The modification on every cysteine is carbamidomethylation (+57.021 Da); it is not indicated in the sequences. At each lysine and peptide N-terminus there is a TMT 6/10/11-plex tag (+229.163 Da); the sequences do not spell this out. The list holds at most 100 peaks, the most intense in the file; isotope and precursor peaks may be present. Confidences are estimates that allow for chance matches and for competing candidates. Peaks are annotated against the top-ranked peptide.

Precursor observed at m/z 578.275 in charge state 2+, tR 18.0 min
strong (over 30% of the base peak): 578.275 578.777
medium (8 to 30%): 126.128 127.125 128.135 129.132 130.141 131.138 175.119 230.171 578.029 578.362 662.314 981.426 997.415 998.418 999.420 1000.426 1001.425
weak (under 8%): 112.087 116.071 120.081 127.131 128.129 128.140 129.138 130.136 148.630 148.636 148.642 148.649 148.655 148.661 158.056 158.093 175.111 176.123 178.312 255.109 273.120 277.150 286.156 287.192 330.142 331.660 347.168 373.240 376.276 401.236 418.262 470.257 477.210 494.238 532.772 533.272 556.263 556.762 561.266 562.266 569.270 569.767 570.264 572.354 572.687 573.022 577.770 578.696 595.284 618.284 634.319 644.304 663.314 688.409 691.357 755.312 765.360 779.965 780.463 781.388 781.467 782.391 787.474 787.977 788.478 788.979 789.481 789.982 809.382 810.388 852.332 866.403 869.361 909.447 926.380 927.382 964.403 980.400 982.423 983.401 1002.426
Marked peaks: 175.12 -> y1; 347.17 -> y3; 494.24 -> y4; 595.28 -> y5; 755.31 -> y6; 869.36 -> y7; 287.19 -> b1; 401.24 -> b2; 561.27 -> b3; 662.31 -> b4; 809.38 -> b5; 866.40 -> b6; 981.43 -> b7; 158.09 -> y1-NH3; 273.12 -> y2-NH3; 330.14 -> y3-NH3; 477.21 -> y4-NH3; 852.33 -> y7-NH3; 644.30 -> b4-H2O; 964.40 -> b7-NH3; 373.24 -> a2; 533.27 -> a3; 634.32 -> a4; 781.39 -> a5; 569.27 -> parent-H2O++; 569.77 -> parent-NH3++; 578.28 -> parent++; 112.09 -> immonium R-NH3; 120.08 -> immonium F; 230.17 -> cleaved tag; 126.13 -> tag reporter; 127.13 -> tag reporter; 127.13 -> tag reporter; 128.13 -> tag reporter; 128.14 -> tag reporter; 128.14 -> tag reporter; 129.13 -> tag reporter; 129.14 -> tag reporter; 130.14 -> tag reporter; 130.14 -> tag reporter; 131.14 -> tag reporter; 176.12 -> y1 iso1; 562.27 -> b3 iso1; 570.26 -> parent-NH3++ iso1; 578.78 -> parent++ iso1; 663.31 -> b4 iso1; 782.39 -> a5 iso1; 810.39 -> b5 iso1; 982.42 -> b7 iso1
Leading candidate: GNCTFGDR, 99%
PTMs: only the fixed ones
Formula: C44[13C]4H75N14[15N]O16S
Calculated mass: 1154.5341 Da
Bond coverage: 7 of 7
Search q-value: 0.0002
Neutral mass: 1154.535 Da
Order not fixed by the main ion series: none

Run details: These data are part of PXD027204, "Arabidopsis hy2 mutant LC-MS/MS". Sample organism: Arabidopsis thaliana. Recorded for this sample: strain: Col-4; material: seedlings; genotype: wild type; medium: half-strength Murashige and Skoog, 1% sucrose, agar; fraction: 5. Proteins were subjected to digestion with trypsin. The spectra come from Orbitrap Fusion Lumos, and fragmentation was by HCD.